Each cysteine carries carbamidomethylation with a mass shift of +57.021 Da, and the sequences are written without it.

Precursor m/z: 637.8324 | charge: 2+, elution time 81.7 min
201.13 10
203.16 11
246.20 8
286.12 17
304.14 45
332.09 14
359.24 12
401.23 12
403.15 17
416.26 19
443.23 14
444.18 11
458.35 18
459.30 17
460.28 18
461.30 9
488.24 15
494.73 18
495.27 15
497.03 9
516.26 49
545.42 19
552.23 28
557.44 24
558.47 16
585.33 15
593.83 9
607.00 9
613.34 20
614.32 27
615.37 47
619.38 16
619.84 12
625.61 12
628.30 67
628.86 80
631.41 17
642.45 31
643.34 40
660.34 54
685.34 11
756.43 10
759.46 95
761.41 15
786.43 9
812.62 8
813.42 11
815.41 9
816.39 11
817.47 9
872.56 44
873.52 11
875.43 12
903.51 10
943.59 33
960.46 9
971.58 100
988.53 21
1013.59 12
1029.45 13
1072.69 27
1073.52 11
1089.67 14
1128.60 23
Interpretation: AMEALVDEGLVK
How sure: very strong
Mods: none; Calculated mass: 1273.6588 Da; Error: -6.7 ppm; Cleavages seen: 10 of 11; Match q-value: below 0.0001; Precursor neutral mass: 1273.650 Da; Residues whose order the peaks leave open: A1-M2
Ion assignments:
201.13 10 ?
203.16 11 b2
246.20 8 y2
286.12 17 ?
304.14 45 a3
332.09 14 b3
359.24 12 y3
401.23 12 ?
403.15 17 b4
416.26 19 y4
443.23 14 ?
444.18 11 ?
458.35 18 ?
459.30 17 ?
460.28 18 ?
461.30 9 ?
488.24 15 a5
494.73 18 ?
495.27 15 ?
497.03 9 ?
516.26 49 b5
545.42 19 y5
552.23 28 ?
557.44 24 ?
558.47 16 ?
585.33 15 ?
593.83 9 ?
607.00 9 ?
613.34 20 ?
614.32 27 ?
615.37 47 b6
619.38 16 ?
619.84 12 ?
625.61 12 ?
628.30 67 ?
628.86 80 parent-H2O(2+)
631.41 17 ?
642.45 31 ?
643.34 40 y6-NH3
660.34 54 y6
685.34 11 ?
756.43 10 ?
759.46 95 y7
761.41 15 ?
786.43 9 ?
812.62 8 ?
813.42 11 ?
815.41 9 ?
816.39 11 ?
817.47 9 ?
872.56 44 y8
873.52 11 y8 isotope
875.43 12 ?
903.51 10 ?
943.59 33 y9
960.46 9 ?
971.58 100 ?
988.53 21 ?
1013.59 12 ?
1029.45 13 b10
1072.69 27 y10
1073.52 11 y10 isotope
1089.67 14 ?
1128.60 23 b11

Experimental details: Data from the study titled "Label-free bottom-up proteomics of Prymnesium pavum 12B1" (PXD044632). In terms of species, the sample is from Prymnesium parvum. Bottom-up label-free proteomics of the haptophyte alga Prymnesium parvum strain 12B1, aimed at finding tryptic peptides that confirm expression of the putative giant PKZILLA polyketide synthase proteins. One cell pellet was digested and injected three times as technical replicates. Recorded for this sample: strain: 12B1; material: lyophilized cell pellet; extract: tryptic peptides (urea/SDS lysate). Proteolytic enzyme: trypsin. These are CID spectra acquired on Orbitrap Fusion. Fragment tolerance: 0.5 m/z.